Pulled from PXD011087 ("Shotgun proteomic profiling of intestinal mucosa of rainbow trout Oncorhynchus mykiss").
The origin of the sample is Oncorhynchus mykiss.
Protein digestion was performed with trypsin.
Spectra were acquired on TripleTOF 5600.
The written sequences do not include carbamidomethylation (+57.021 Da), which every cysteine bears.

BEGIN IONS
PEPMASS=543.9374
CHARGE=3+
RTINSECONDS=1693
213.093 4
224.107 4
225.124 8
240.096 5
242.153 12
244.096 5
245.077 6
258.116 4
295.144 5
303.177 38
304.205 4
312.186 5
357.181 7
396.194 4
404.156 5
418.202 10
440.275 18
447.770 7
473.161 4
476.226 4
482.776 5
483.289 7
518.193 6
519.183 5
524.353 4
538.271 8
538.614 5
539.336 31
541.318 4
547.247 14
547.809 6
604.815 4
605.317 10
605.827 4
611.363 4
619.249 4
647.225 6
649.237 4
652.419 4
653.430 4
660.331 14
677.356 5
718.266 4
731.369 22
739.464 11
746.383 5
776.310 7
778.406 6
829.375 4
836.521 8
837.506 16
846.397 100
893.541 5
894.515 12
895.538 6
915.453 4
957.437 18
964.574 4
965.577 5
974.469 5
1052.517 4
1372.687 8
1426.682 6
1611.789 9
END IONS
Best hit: QEYDEAGPSIVHRK as its M+1 isotope
ID confidence: high, 85%
Close rivals: DEYEEAGPSIVHRK (very low, 5%)
The fragments do not clearly separate these candidates.
Chemical formula: C70H109N21O24 | Theoretical neutral mass: 1627.7954 Da | Matched intensity: 22% | Measured neutral mass: 1628.790 Da (M+1 peak) | Order not fixed by the main ion series: Q1-Y3, D4-E5, H12-K14
Peaks accounted for (best match): 240.096 = b2-H2O, 440.275 = y3, 518.193 = b4-H2O, 519.183 = b4-NH3, 539.336 = y4, 604.815 = y11^2, 605.317 = y11^2 isotope, 647.225 = b5-H2O, 652.419 = y5, 677.356 = y12-H2O^2, 718.266 = b6-H2O, 739.464 = y6, 836.521 = y7, 893.541 = y8, 964.574 = y9, 965.577 = y9 isotope